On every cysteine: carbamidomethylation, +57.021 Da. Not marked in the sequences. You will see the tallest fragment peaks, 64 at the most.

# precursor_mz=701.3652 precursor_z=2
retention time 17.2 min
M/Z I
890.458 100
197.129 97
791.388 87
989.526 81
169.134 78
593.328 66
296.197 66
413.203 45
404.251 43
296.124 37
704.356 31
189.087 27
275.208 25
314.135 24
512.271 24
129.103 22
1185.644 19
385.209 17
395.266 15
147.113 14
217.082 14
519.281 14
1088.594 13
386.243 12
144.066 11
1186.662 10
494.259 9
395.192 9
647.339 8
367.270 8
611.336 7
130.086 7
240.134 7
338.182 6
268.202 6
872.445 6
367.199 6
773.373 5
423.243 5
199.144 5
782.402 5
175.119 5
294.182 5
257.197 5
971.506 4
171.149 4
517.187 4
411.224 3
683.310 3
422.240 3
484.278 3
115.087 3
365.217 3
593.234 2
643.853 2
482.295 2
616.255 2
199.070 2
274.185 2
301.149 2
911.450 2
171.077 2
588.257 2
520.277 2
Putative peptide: DTPVVVSGGAN(deam)EKK
Reliability: 0.99
Could also be: none close
Theoretical neutral mass: 1400.7147 Da
Bonds covered: 12 of 13
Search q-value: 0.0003
Neutral mass: 1400.716 Da
Order not shown by the fragments: G9-A10
Marked peaks:
- 147.113: y1 +K
- 275.208: y2 +K
- 404.251: y3 +E
- 519.281: y4 +N(deam)
- 647.339: y6 +GA
- 704.356: y7 +G
- 791.388: y8 +S
- 890.458: y9 +V
- 989.526: y10 +V
- 1088.594: y11 +V
- 1185.644: y12 +P
- 593.328: y12++
- 643.853: y13++ +T
- 217.082: b2 +DT
- 314.135: b3 +P
- 413.203: b4 +V
- 512.271: b5 +V
- 611.336: b6 +V
- 129.103: y1-H2O
- 130.086: y1-NH3
- 257.197: y2-H2O
- 386.243: y3-H2O
- 773.373: y8-H2O
- 872.445: y9-H2O
- 199.070: b2-H2O
- 296.124: b3-H2O
- 395.192: b4-H2O
- 494.259: b5-H2O
- 189.087: a2
- 385.209: a4
- 484.278: a5
- 169.134: int. PV-CO
- 171.149: int. VV-CO
- 197.129: int. PV
- 199.144: int. VV
- 296.197: int. PVV
- 301.149: int. VSGG
- 395.266: int. PVVV
- 482.295: int. PVVVS

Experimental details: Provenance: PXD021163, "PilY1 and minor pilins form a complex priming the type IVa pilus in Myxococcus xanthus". The sample originates from Myxococcus xanthus DK 1622. Sample conditions: strain: DK1622 derivative. Proteolysis: trypsin. The peptides were measured on Q Exactive.